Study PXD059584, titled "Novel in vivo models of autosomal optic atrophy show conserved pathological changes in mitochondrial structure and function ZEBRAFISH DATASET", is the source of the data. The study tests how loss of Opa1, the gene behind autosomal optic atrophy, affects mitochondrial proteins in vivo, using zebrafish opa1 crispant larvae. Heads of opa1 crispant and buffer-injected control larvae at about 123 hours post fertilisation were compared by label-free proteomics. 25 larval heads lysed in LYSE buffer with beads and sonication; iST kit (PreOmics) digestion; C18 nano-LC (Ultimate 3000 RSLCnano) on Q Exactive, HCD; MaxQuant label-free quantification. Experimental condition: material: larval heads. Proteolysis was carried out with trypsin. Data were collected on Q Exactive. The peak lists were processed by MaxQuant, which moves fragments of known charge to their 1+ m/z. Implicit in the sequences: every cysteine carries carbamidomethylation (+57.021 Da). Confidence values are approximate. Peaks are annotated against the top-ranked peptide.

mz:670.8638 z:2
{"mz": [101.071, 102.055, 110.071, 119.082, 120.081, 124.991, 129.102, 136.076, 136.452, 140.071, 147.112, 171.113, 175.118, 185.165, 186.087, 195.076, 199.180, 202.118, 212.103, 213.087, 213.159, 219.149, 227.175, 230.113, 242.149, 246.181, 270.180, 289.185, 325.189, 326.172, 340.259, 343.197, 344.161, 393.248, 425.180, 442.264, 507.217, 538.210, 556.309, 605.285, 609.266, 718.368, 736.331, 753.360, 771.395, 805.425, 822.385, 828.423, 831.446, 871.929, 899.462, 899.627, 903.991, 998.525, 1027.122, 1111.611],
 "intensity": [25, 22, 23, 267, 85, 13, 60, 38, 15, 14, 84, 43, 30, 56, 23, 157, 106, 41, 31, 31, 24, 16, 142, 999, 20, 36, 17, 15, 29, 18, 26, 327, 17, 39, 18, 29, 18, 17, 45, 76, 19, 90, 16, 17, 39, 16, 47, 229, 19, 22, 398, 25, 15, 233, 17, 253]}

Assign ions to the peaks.
- y1 +K, 147.112
- y2 +V, 246.181
- y3 +F, 393.248
- y4 +Y, 556.309
- y6 +TN, 771.395
- y7 +G, 828.423
- y8 +A, 899.462
- y9 +V, 998.525
- y10 +L, 1111.611
- b2 +TQ, 230.113
- b3 +L, 343.197
- b4 +V, 442.264
- y1-H2O, 129.102
- b2-H2O, 212.103
- b2-NH3, 213.087
- b3-H2O, 325.189
- b3-NH3, 326.172
- a2, 202.118
- int(VA), 171.113
- int(LV-CO), 185.165
- int(LV), 213.159
- int(QL), 242.149
- int(NYF), 425.180
- imm Q, 101.071
- imm F, 120.081
- imm Y, 136.076

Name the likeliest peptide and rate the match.
TQLVAGTNYFVK (99%)

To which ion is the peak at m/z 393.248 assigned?
Ion: y3. m/z: 393.248. Corresponds to the last 3 residues (FVK), charge 1+.